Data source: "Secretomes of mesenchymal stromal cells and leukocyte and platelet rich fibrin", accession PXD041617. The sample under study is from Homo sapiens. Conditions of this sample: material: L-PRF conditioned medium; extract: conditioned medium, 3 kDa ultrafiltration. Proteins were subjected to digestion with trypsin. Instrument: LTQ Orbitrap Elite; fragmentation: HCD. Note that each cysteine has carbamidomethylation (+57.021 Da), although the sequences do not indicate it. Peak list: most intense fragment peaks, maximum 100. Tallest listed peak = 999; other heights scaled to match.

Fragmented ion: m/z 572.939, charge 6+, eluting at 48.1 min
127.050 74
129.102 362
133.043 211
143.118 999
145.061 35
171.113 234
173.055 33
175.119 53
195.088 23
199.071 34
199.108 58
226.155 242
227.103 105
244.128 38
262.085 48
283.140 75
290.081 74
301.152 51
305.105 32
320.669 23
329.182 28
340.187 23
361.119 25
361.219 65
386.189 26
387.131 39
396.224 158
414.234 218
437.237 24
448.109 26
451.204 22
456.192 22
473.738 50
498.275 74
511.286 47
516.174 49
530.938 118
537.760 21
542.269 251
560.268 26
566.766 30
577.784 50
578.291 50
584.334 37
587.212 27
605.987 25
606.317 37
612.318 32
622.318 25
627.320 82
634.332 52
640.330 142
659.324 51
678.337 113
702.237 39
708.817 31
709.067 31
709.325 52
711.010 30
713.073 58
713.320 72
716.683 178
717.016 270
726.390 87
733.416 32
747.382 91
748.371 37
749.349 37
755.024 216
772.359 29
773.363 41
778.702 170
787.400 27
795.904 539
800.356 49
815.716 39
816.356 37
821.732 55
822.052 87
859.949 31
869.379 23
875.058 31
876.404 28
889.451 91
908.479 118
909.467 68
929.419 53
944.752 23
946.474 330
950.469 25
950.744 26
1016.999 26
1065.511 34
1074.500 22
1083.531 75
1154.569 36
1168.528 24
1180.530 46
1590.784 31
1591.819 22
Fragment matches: y1 (175.12) | y3 (361.22) | y4 (498.28) | y5 (627.32) | y6 (726.39) | y7 (889.45) | y8 (946.47) | y8²⁺ (473.74) | y9 (1083.53) | y9²⁺ (542.27) | y10 (1154.57) | y10²⁺ (577.78) | y11²⁺ (634.33) | y13²⁺ (747.38) | y14 (1590.78) | y14²⁺ (795.90) | y14³⁺ (530.94) | y15²⁺ (859.95) | y16²⁺ (908.48) | y16³⁺ (605.99) | y17³⁺ (659.32) | y18²⁺ (1017.00) | y18³⁺ (678.34) | y19³⁺ (716.68) | y20³⁺ (755.02) | y21³⁺ (778.70) | y23³⁺ (875.06) | b2 (171.11) | b6 (584.33) | y9-H2O (1065.51) | y14-NH3²⁺ (787.40) | a2 (143.12) | internal GD-CO (145.06) | internal GD (173.06) | internal HG (195.09) | internal PE-CO (199.11) | internal PK (226.16) | internal PE (227.10) | internal DK (244.13) | internal EC-CO (262.09) | internal EC (290.08) | internal GDK (301.15) | internal LPE (340.19) | internal CEA (361.12) | internal PEC (387.13) | internal GDKL (414.23) | internal PPEI (437.24) | internal DDGC (448.11) | internal PECE (516.17) | internal PECEA (587.21) | internal PECEAD (702.24) | imm C(cam) (133.04) | y10²⁺ isotope (578.29) | y16³⁺ isotope (606.32) | y19³⁺ isotope (717.02)
Peptide candidates:
* AVGDKLPECEADDGCPKPPEIAHGYVEHSVR (prob. 99%)
Monoisotopic mass: 3431.5874 Da
Explained intensity: 73%
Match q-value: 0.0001
Order not fixed by the main ion series: A1-V2, G3-L6, P7-E8, C9-E10, P19-E20, S29-V30